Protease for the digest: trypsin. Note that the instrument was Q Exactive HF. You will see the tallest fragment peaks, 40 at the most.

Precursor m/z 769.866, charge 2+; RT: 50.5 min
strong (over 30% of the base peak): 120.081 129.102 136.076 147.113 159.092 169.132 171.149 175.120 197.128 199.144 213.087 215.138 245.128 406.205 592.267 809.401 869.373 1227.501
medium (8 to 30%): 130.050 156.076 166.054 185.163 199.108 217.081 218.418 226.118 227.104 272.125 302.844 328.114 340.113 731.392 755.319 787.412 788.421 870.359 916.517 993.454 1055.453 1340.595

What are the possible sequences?
VVIGDWNYGEGSSR (prob. 99%)

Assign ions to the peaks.
a2 (171.15), b2 (199.14), Imm-W (159.09), Imm-Y (136.08), y2-NH3 (245.13), y4 (406.21), y11 (1227.50), y8 (869.37), y6 (592.27), y1 (175.12), y9 (1055.45), y12 (1340.60)

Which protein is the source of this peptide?
Aconitate hydratase, mitochondrial (acoA, Q4WLN1, Aspergillus fumigatus), residues 663 to 676; it is shared, with other genes numbering 8.